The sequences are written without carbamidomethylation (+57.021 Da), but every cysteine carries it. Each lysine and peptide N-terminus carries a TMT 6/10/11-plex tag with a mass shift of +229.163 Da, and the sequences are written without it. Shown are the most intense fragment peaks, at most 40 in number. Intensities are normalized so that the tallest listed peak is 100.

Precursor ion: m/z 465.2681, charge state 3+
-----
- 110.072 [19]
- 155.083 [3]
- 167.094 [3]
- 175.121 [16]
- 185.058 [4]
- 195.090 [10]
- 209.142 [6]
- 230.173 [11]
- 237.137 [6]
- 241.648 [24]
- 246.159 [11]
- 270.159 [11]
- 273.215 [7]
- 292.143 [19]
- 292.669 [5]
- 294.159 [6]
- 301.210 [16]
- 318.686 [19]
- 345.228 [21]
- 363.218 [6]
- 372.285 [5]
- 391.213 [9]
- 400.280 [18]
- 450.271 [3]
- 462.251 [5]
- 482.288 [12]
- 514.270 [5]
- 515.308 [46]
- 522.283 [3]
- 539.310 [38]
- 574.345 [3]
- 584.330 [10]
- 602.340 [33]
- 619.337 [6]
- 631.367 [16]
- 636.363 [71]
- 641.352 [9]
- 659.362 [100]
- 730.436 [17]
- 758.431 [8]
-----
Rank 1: AVDSGVPGHVAR [0.99]
Formula: C57[13C]4H101N18[15N]O18; Calculated mass: 1392.7677 Da; Explained intensity: 96%; Protein match: Acyl-CoA dehydrogenase domain protein (Dhaf_3456, B8FQ13); Location: 307-318; Species: Desulfitobacterium hafniense; Stretches of unproven order: none
Ion assignments:
659.362	b5
636.363	y6
515.308	b3
539.310	y5
602.340	b4
241.648	y4++
345.228	y3
110.072	H immonium
318.686	y6++
292.143	int. PGH
400.280	b2
730.436	a6
175.121	y1
631.367	a5
301.210	b1
482.288	y4
270.159	y5++
246.159	y2
230.173	tag ion
195.090	int. GH
584.330	b4-H2O
641.352	b5-H2O
391.213	int. VPGH
758.431	b6
273.215	a1
294.159	int. GHV
237.137	int. HV
619.337	y6-NH3
209.142	int. HV-CO
462.251	int. PGHVA
372.285	a2
574.345	a4
155.083	int. PG
522.283	y5-NH3
167.094	int. GH-CO

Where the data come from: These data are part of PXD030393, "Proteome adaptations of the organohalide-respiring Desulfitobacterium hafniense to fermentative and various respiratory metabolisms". Species of origin: Desulfitobacterium hafniense DCB-2. Sample details: strain: DCB-2; material: cells; extract: OFF-Gel peptide fraction; fraction: 09. The digest was prepared with trypsin. The fragmentation method was HCD, and the measurements were made on Orbitrap Fusion Lumos.